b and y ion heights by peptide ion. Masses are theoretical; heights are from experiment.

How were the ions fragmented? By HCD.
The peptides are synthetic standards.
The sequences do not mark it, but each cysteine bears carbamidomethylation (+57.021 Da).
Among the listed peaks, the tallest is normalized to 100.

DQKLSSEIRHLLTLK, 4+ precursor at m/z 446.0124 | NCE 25
147.113 16 y(1)
237.668 3 y(4) 2+
244.093 21 b(2)
260.197 5 y(2)
286.656 3 b(5) 2+
294.210 11 y(5) 2+
331.890 29 y(8) 3+
361.245 27 y(3)
372.188 6 b(3)
394.693 3 b(7) 2+
398.879 5 b(10) 3+
403.915 11 y(10) 3+
432.926 11 y(11) 3+
436.574 7 b(11) 3+
440.790 6 y(7) 2+
470.621 31 y(12) 3+
474.268 8 b(12) 3+
474.329 17 y(4)
485.272 7 b(4)
497.332 20 y(8) 2+
513.319 100 y(13) 3+
545.646 7 b(14) 3+
556.005 3 y(14) 3+
561.853 16 y(9) 2+
572.304 4 b(5)
587.413 3 y(5)
597.815 36 b(10) 2+
605.369 40 y(10) 2+
648.885 25 y(11) 2+
654.357 15 b(11) 2+
705.427 9 y(12) 2+
761.423 11 b(13) 2+
788.378 6 b(7)

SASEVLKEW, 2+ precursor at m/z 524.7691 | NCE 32
159.076 96 b(2)
205.097 40 y(1)
246.108 22 b(3)
288.163 3 y(4) 2+
334.140 12 y(2)
337.697 3 y(5) 2+
375.151 18 b(4)
462.235 100 y(3)
474.219 12 b(5)
575.319 76 y(4)
587.304 3 b(6)
674.387 66 y(5)
803.430 16 y(6)
844.441 16 b(8)
890.462 41 y(7)
961.499 1 y(8)

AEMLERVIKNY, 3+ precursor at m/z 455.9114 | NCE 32
182.081 33 y(1)
201.087 100 b(2)
296.124 48 y(2)
332.127 3 b(3)
396.740 7 y(6) 2+
424.219 28 y(3)
461.261 23 y(7) 2+
517.803 54 y(8) 2+
537.303 6 y(4)
583.324 82 y(9) 2+
647.845 23 y(10) 2+
792.473 6 y(6)
921.515 25 y(7)
1034.599 21 y(8)

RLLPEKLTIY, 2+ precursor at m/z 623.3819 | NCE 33
182.081 22 y(1)
270.192 5 b(2)
295.165 30 y(2)
369.237 6 b(6) 2+
383.277 100 b(3)
396.213 4 y(3)
425.779 32 b(7) 2+
476.303 64 b(8) 2+
480.329 5 b(4)
532.845 32 b(9) 2+
609.372 66 b(5)
737.467 83 b(6)
850.551 69 b(7)
863.487 3 y(7)
951.599 31 b(8)

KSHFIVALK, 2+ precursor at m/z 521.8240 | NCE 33
147.113 100 y(1)
216.134 14 b(2)
260.197 37 y(2)
307.176 5 b(5) 2+
331.234 26 y(3)
353.193 7 b(3)
356.711 9 b(6) 2+
392.229 15 b(7) 2+
414.261 69 y(7) 2+
430.302 22 y(4)
448.771 10 b(8) 2+
457.777 29 y(8) 2+
500.262 12 b(4)
543.386 24 y(5)
613.346 15 b(5)
690.455 55 y(6)
712.414 18 b(6)
783.451 59 b(7)
827.514 34 y(7)
896.535 29 b(8)
914.546 47 y(8)

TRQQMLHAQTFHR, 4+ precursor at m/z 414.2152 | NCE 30
156.593 12 y(2) 2+
175.119 65 y(1)
193.611 4 b(3) 2+
230.122 3 y(5) 3+
230.127 3 y(3) 2+
257.640 10 b(4) 2+
258.156 17 b(2)
299.488 14 y(7) 3+
312.178 98 y(2)
344.680 3 y(5) 2+
380.198 10 y(6) 2+
386.215 20 b(3)
399.205 14 b(10) 3+
448.228 51 b(11) 3+
448.232 51 b(7) 2+
448.728 100 y(7) 2+
459.246 45 y(3)
466.235 4 y(11) 3+
483.751 20 b(8) 2+
514.273 67 b(4)
518.269 4 y(12) 3+
547.780 38 b(9) 2+
560.294 42 y(4)
570.790 4 y(9) 2+
645.314 39 b(5)
688.353 35 y(5)
758.398 32 b(6)
759.390 71 y(6)
895.457 4 b(7)
896.449 8 y(7)